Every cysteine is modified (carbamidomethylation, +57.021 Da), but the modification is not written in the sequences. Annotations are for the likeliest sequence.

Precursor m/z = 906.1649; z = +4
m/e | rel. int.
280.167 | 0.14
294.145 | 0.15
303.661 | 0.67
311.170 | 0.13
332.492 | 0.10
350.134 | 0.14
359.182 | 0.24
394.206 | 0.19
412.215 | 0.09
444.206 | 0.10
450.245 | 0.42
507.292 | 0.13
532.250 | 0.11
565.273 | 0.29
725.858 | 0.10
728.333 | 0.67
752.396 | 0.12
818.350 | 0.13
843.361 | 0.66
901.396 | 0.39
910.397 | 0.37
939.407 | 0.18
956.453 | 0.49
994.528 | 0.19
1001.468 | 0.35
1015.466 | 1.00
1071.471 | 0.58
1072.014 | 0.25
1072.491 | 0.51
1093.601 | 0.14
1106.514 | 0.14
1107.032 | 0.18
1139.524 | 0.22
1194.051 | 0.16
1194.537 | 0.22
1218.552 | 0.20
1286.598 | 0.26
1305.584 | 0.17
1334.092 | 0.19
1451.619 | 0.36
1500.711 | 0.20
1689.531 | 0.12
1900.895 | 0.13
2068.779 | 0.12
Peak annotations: 450.245 [y3 +FQR], 565.273 [y4 +D], 728.333 [y5 +Y], 843.361 [y6 +D], 956.453 [y7 +L], 1071.471 [y8 +D], 1218.552 [y9 +F], 1305.584 [y10 +S], 1451.619 [b13], 818.350 [b15 2+ +PS], 910.397 [b17 2+ +PS], 1015.466 [b19 2+ +PL], 1072.014 [b20 2+ +L], 901.396 [b17-H2O 2+], 1106.514 [b21-H2O 2+], 1194.051 [b23-NH3 2+], 350.134 [internal SFD]
Possible identities:
  RSAAEM[Dioxidation]YGSVTEHPSPSPLLSSSFDLDYDFQR	35%

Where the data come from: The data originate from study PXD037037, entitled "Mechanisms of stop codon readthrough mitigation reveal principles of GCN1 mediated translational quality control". Species in the dataset: Caenorhabditis elegans and Homo sapiens. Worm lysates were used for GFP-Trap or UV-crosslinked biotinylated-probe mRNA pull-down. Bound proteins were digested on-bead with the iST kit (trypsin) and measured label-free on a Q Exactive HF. Proteins were subjected to digestion with trypsin. Spectra from Q Exactive HF, fragmentation method HCD.